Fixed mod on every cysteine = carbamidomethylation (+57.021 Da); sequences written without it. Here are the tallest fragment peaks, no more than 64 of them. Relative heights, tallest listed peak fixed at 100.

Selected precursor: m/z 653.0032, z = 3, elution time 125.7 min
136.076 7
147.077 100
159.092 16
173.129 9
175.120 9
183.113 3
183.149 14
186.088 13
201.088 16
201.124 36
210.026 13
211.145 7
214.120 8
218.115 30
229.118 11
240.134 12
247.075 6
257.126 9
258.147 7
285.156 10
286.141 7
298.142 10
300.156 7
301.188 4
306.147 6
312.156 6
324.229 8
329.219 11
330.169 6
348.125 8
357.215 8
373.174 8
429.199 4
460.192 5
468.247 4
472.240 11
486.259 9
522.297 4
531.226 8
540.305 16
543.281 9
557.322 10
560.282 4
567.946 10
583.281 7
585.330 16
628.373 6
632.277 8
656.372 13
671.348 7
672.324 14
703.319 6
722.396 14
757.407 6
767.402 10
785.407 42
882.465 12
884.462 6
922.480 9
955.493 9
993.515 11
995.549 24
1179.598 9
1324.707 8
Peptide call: LSGVEVAEPILTDMVNAAQ, probability 99%
PTMs: none
Molecular formula: C84H141N21O30S
Precursor mass error: +0.2 ppm
Cleavages seen: 12 of 18
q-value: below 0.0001
Measured neutral mass: 1955.988 Da
Order not shown by the fragments: L1-S2, L11-D13, M14-A17
Peak annotations:
147.077: y(1) +Q
218.115: y(2) +A
201.124: b(2) +LS
258.147: b(3) +G
357.215: b(4) +V
486.259: b(5) +E
585.330: b(6) +V
656.372: b(7) +A
785.407: b(8) +E
882.465: b(9) +P
995.549: b(10) +I
1324.707: b(13) +LTD
201.088: y(2)-NH3
183.113: b(2)-H2O
240.134: b(3)-H2O
468.247: b(5)-H2O
767.402: b(8)-H2O
173.129: a(2)
329.219: a(4)
628.373: a(7)
183.149: int PI-CO
186.088: int NA
211.145: int PI
214.120: int VN
247.075: int DM
257.126: int NAA
285.156: int VNA
286.141: int GVE
298.142: int AEP
300.156: int EVA
312.156: int LTD-H2O
324.229: int PIL
330.169: int LTD
348.125: int TDM
373.174: int SGVE
429.199: int EVAE
460.192: int DMVN
540.305: int PILTD
671.348: int PILTDM
Probable second peptide in the scan: DISAFLMWAAEPHLEAR (3+), giving y(1) 175.120, b(2) 229.118, y(6) 722.396, y(8) 922.480, y(9) 993.515, y(10) 1179.598

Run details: Enzymatic digestion was performed using trypsin. Mass spectrometer: Q Exactive.